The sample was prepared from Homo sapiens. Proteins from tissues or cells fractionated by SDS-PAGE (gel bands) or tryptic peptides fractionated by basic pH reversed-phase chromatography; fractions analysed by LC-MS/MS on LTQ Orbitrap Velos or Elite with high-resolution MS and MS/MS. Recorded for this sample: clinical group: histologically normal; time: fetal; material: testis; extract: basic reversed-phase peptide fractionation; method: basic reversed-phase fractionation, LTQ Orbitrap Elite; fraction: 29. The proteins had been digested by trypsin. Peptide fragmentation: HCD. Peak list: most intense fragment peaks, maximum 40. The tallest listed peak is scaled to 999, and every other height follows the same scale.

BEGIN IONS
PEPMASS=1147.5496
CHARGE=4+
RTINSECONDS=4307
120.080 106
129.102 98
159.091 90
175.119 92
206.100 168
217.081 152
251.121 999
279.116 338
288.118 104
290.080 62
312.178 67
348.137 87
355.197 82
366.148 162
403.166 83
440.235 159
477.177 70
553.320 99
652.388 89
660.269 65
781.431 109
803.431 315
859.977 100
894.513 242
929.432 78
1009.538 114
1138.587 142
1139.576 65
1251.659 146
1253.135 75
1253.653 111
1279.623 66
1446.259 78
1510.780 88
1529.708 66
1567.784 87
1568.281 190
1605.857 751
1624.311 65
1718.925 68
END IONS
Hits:
* MFSEADAC[Carbamidomethyl]ELWIDEKEQWLNNMQIPEKLEDLEVIQHR: 90%
Chemical formula: C201H308N52O65S3
Calculated mass: 4586.1556 Da
Mass error: +3.0 ppm
Matched intensity: 86%
Organism: Homo sapiens
Measured neutral mass: 4586.169 Da
Order taken from the database: M1-F2, E4-W11, D13-Q17, W18-Q23, P25-K27
Assigned peaks:
120.080  Imm-F
159.091  Imm-W
175.119  y1
217.081  internal SE
251.121  a2
279.116  b2
288.118  internal SEA
290.080  internal C[Carbamidomethyl]E
312.178  y2
348.137  b3-H2O
355.197  internal PEK
366.148  b3
403.166  internal C[Carbamidomethyl]EL
440.235  y3
477.177  b4-H2O
553.320  y4
652.388  y5
781.431  y6
803.431  y13++
859.977  y14++
894.513  y7
1009.538  y8
1138.587  y9
1251.659  y10
1253.135  y20++
1567.784  y25++
1568.281  y25++ M+1
1605.857  y13
1624.311  y26++
1718.925  y14